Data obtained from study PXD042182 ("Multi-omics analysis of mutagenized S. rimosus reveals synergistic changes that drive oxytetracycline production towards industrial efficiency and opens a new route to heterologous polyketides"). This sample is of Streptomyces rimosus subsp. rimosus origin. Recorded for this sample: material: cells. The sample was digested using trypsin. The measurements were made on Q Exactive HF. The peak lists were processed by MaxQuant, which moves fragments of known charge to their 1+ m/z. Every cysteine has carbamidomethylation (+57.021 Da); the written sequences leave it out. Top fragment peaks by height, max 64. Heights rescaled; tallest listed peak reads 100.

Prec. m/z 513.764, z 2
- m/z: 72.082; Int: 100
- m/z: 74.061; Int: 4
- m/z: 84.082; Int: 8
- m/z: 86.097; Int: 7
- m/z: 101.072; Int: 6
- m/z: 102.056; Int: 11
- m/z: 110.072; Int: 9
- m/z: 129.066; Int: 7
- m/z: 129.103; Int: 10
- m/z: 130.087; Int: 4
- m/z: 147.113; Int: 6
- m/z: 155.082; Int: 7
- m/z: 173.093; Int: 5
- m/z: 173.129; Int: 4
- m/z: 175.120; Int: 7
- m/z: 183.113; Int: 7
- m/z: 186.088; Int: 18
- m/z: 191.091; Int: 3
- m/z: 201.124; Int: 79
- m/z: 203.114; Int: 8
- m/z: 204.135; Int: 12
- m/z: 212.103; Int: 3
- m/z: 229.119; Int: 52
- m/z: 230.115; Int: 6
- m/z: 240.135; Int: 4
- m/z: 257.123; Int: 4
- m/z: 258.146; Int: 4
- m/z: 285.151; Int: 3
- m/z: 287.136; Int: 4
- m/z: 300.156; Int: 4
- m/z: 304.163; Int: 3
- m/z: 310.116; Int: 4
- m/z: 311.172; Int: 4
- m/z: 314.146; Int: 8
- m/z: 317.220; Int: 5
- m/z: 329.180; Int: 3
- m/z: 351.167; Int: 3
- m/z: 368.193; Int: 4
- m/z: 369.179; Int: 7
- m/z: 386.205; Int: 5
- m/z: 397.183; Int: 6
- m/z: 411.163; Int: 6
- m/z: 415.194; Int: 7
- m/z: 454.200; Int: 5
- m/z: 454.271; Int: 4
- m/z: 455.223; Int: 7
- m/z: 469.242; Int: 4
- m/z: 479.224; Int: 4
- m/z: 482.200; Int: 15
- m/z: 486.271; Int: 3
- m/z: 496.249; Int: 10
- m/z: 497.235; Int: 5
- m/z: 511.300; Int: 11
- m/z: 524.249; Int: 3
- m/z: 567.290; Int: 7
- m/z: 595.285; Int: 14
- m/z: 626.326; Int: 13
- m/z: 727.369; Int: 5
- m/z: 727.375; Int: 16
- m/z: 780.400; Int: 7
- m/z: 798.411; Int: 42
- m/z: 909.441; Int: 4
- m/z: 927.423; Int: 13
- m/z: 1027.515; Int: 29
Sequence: VEATDGHIGK, 0.99
Mods: none
Elemental formula: C43H71N13O16
Share of listed intensity explained: 62%
From protein: PRC domain containing protein (SRIMR7_07940, A0ABY3YXH1)
Location: 24-33
Protein's organism: Streptomyces rimosus
Precursor neutral mass: 1025.513 Da
Order not fixed by the main ion series: V1-E2, G6-H7
Annotation:
  147.11 y1
  204.14 y2
  317.22 y3
  511.30 y5
  626.33 y6
  727.38 y7
  798.41 y8
  229.12 b2
  300.16 b3
  129.10 y1-H2O
  130.09 y1-NH3
  780.40 y8-H2O
  909.44 y9-H2O
  455.22 y9-H2O++
  201.12 a2
  155.08 int(AT-H2O)
  173.09 int(AT)
  310.12 int(DGH)
  411.16 int(TDGH)
  72.08 imm V
  74.06 imm T
  84.08 imm K-NH3
  86.10 imm L/I
  102.06 imm E
  110.07 imm H